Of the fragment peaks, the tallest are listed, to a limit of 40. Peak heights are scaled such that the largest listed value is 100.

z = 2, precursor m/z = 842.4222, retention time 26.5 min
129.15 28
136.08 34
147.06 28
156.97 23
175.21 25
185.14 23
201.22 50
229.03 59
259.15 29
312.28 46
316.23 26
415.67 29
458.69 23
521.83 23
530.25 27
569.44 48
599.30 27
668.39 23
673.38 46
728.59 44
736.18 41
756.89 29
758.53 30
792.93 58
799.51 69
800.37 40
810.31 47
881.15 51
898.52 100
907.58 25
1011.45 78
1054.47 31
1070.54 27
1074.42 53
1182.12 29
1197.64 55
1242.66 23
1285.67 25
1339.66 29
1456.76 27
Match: VEEEGEIVMVKEHR (confident)
Molecular formula: C71H118N20O25S; Precursor mass error: +0.0 ppm; Explained intensity: 52%; Cleavages seen: 10 of 13; From protein: Rap guanine nucleotide exchange factor 2 (Rapgef2, Q8CHG7); Species: Mus musculus; Neutral mass: 1682.830 Da
Matched peaks:
175.21,y1 +R
312.28,y2 +H
569.44,y4 +KE
668.39,y5 +V
799.51,y6 +M
898.52,y7 +V
1011.45,y8 +I
1197.64,y10 +GE
599.30,y10^2
728.59,y12^2 +EE
792.93,y13^2 +E
229.03,b2 +VE
673.38,b6
156.97,y1-18
201.22,a2
800.37,y6+i

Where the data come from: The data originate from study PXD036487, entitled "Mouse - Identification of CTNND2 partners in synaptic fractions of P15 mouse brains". Sample organism: Mus musculus. The sample: strain: Swiss; material: brain synaptic membrane fraction; time: postnatal day 15. Digestion: trypsin. Precursors were fragmented using HCD; instrument: Orbitrap Fusion. Fragments were measured at unit resolution, so match them within 0.5 m/z.